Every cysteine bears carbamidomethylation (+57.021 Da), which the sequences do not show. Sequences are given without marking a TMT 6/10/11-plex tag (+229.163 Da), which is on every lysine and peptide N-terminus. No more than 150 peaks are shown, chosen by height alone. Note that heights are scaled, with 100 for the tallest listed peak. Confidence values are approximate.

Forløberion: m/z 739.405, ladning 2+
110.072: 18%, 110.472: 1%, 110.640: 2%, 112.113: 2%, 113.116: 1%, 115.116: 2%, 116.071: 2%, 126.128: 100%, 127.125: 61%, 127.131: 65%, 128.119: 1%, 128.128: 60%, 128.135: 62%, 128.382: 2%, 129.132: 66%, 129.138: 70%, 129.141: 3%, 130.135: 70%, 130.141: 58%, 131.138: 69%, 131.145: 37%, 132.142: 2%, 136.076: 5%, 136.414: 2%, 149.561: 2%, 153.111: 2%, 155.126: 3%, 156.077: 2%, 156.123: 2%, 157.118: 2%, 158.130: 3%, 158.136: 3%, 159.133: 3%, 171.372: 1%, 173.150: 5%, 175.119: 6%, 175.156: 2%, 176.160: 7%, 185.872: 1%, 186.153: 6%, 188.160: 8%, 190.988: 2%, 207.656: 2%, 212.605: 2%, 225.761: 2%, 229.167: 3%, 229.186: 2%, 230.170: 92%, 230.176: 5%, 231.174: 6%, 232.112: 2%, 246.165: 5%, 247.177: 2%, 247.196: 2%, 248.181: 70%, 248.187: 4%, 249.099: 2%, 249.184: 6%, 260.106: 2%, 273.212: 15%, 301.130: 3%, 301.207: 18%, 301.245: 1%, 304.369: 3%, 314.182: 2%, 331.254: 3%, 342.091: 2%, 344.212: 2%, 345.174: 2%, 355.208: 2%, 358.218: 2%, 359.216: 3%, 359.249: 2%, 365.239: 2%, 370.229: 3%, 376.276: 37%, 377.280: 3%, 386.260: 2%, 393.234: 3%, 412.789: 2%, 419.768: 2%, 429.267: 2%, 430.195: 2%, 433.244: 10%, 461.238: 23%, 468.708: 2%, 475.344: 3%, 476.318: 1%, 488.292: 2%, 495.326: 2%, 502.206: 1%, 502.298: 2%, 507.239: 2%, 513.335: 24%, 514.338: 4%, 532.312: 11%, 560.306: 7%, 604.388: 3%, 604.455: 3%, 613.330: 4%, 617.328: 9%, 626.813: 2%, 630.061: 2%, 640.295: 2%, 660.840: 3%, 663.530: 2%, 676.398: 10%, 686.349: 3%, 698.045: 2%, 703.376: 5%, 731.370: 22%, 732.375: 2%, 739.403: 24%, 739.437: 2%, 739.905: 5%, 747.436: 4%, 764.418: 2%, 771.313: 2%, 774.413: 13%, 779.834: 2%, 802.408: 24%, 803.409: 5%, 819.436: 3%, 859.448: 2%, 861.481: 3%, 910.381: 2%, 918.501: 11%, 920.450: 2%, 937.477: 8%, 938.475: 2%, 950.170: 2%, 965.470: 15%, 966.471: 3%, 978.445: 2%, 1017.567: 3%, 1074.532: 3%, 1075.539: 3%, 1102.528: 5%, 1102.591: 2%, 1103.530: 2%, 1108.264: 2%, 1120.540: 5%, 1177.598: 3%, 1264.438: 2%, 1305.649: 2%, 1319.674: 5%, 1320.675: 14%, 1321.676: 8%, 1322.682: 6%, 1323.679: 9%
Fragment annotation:
mz,ion
376.276,y1 +K
513.335,y2 +H
676.398,y3 +Y
747.436,y4 +A
861.481,y5 +N
918.501,y6 +G
1017.567,y7 +V
1177.598,y8 +C
301.207,b1 +A
461.238,b2 +C
560.306,b3 +V
617.328,b4 +G
731.370,b5 +N
802.408,b6 +A
965.470,b7 +Y
1102.528,b8 +H
359.249,y1-NH3
495.326,y2-H2O
273.212,a1
433.244,a2
532.312,a3
703.376,a5
774.413,a6
937.477,a7
1074.532,a8
739.403,parent^2+
232.112,int. CV-CO
260.106,int. CV
301.130,int. YH
110.072,Imm-H
136.076,Imm-Y
230.170,whole tag
126.128,tag reporter
127.125,tag reporter
127.131,tag reporter
128.128,tag reporter
128.135,tag reporter
129.132,tag reporter
129.138,tag reporter
129.141,tag reporter
130.135,tag reporter
130.141,tag reporter
131.138,tag reporter
131.145,tag reporter
132.142,tag reporter isotope
231.174,whole tag isotope
377.280,y1 isotope
514.338,y2 isotope
732.375,b5 isotope
739.905,parent^2+ isotope
803.409,b6 isotope
938.475,a7 isotope
966.471,b7 isotope
1075.539,a8 isotope
1103.530,b8 isotope
Ranked matches:
1. ACVGNAYHK: confident
Chemical formula: C59[13C]8H106N16[15N]2O17S; Theoretical neutral mass: 1476.7913 Da; From protein: Nuclear pore complex protein Nup50 (NUP50, Q9UKX7)

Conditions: The sample was taken from Homo sapiens. Recorded for this sample: run type: fraction series; material: cells; fraction: 5. The peptides result from digestion with trypsin. Tandem mass spectra were obtained on Q Exactive HF by means of HCD fragmentation.